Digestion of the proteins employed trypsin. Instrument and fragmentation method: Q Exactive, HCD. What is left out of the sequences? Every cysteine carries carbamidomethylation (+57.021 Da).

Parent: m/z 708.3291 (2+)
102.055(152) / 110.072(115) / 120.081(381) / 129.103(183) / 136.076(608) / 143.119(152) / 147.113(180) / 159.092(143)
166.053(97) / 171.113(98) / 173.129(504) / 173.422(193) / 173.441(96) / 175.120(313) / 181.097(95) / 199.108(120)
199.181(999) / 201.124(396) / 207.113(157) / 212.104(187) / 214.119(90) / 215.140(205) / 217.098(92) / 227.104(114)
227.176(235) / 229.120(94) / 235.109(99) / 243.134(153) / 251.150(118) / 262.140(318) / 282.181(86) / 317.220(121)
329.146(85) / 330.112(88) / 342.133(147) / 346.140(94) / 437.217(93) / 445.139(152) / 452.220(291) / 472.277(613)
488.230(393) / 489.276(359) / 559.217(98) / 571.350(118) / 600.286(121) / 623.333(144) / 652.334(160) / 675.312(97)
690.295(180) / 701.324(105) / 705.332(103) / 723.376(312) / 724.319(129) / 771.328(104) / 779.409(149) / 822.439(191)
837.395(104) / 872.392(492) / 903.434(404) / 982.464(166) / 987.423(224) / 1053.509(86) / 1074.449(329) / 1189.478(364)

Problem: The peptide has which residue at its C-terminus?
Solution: Arginine (R)

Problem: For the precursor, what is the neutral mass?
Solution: Evaluating 2 × (m/z − 1.00728) gives 1414.644 Da.

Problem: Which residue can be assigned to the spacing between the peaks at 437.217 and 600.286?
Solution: It works out to 163.069, which fits tyrosine (Y) (residue mass 163.063).

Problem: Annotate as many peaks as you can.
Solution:
175.120	y1 +R
437.217	y3 +FD
600.286	y4 +Y
701.324	y5 +T
872.392	y7 +GN
987.423	y8 +N[Deamidated]
1074.449	y9 +S
1189.478	y10 +D
227.176	b2 +II
199.181	a2
120.081	imm(F)
136.076	imm(Y)

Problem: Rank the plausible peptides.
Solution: IIDSN[Deamidated]GNTYFDR
Estimated confidence: 99%